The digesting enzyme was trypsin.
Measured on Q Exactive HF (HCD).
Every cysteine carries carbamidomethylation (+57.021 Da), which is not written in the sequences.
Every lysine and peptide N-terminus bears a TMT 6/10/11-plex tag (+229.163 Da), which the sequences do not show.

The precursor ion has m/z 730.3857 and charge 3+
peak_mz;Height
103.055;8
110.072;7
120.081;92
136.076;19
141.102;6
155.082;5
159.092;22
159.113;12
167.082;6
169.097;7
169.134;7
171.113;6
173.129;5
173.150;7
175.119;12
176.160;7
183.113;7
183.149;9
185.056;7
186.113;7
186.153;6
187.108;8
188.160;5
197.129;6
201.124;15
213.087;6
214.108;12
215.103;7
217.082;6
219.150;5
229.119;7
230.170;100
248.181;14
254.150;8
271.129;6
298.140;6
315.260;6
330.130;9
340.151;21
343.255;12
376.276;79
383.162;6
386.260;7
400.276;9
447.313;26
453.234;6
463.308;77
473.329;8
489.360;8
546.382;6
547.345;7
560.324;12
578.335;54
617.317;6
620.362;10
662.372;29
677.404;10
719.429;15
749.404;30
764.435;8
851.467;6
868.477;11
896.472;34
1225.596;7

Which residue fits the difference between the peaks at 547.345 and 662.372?
The separation is 115.027, consistent with aspartate (D) at residue mass 115.027.

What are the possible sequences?
IGFDSFVDDLSSVDSK (99%)

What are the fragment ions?
230.170 is intact tag, 120.081 is imm(F), 376.276 is y1, 463.308 is y2, 578.335 is y3, 896.472 is b6, 749.404 is b5, 662.372 is b4, 201.124 is internal-LS, 560.324 is y3-H2O, 159.113 is internal-SV-CO, 343.255 is b1, 868.477 is a6, 677.404 is y4, 330.130 is internal-VDD, 400.276 is b2, 187.108 is internal-SV, 764.435 is y5, 169.097 is internal-SV-H2O, 215.103 is internal-VD, 547.345 is b3, 229.119 is internal-DL, 1225.596 is b9, 183.113 is internal-LS-H2O, 315.260 is a1, 851.467 is y6, 173.129 is internal-LS-CO

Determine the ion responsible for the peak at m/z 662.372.
The peak at m/z 662.372 belongs to b4, i.e. the first 4 residues (IGFD), charge 1+.